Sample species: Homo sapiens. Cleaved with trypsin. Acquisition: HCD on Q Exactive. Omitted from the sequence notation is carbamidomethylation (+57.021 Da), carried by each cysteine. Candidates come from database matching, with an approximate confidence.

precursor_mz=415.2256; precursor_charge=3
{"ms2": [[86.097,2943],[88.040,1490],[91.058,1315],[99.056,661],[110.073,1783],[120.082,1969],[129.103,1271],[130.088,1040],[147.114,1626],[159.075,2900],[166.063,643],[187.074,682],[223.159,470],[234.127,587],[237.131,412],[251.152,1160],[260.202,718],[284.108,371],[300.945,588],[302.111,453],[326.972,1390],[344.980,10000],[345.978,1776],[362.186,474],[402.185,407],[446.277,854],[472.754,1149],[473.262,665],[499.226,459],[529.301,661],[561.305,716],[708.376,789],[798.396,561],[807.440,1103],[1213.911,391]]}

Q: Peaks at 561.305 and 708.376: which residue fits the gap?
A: The difference is 147.071, which corresponds to phenylalanine (F), residue mass 147.068.

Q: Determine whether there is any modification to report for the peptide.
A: No, nothing to report.

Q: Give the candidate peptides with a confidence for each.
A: DALHVFDWIK
Estimated probability: 99%

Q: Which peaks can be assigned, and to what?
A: 147.114 [y1+], 260.202 [y2+], 446.277 [y3+], 561.305 [y4+], 708.376 [y5+], 807.440 [y6+], 472.754 [y7++], 529.301 [y8++], 187.074 [b2+], 798.396 [b7+], 129.103 [y1-H2O+], 130.088 [y1-NH3+], 88.040 [a1+], 159.075 [a2+], 223.159 [int. LH-CO], 251.152 [int. LH], 86.097 [Imm-L/I], 110.073 [Imm-H], 120.082 [Imm-F]

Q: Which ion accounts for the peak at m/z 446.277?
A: The peak at m/z 446.277 belongs to y3+, i.e. the last 3 residues (WIK), charge 1+.

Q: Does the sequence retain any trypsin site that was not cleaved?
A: There are none.